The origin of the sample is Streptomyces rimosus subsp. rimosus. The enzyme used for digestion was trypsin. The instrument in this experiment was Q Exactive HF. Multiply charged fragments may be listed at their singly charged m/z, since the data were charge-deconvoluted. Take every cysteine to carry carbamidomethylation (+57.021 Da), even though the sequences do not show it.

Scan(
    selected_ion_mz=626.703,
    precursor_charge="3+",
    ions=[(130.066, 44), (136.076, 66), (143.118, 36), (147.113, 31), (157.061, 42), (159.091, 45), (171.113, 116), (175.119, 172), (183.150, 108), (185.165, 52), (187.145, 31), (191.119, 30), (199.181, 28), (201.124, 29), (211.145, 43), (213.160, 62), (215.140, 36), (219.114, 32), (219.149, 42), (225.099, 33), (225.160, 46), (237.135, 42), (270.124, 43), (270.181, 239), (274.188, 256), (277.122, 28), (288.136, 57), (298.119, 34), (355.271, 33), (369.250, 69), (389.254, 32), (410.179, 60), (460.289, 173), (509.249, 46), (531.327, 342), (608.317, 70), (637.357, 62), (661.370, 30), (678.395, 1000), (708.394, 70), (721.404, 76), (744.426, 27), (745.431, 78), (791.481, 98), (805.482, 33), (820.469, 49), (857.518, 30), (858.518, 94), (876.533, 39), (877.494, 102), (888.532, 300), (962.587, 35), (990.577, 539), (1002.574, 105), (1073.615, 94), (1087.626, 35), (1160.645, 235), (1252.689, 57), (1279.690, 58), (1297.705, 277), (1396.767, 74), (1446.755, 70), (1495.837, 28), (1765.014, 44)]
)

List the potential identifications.
- IGVIVVHSANPLFAATIR (99%)

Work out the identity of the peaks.
143.118 = a2; 171.113 = b2; 175.119 = y1; 183.150 = internal-PL-CO; 185.165 = internal-VI-CO; 187.145 = internal-TI-CO; 191.119 = internal-FA-CO; 211.145 = internal-PL; 213.160 = internal-VI; 215.140 = internal-TI; 219.114 = internal-FA; 225.099 = internal-HS; 237.135 = internal-VH; 270.181 = b3; 369.250 = internal-GVIV; 389.254 = y3; 410.179 = internal-HSAN; 460.289 = y4; 531.327 = y5; 661.370 = y6-NH3; 678.395 = y6; 745.431 = b15(2+); 791.481 = y7; 858.518 = b9-H2O; 876.533 = b9; 888.532 = y8; 962.587 = a10; 990.577 = b10; 1002.574 = y9; 1073.615 = y10; 1087.626 = b11; 1160.645 = y11; 1279.690 = y12-H2O; 1297.705 = y12; 1396.767 = y13; 1495.837 = y14; 1765.014 = y17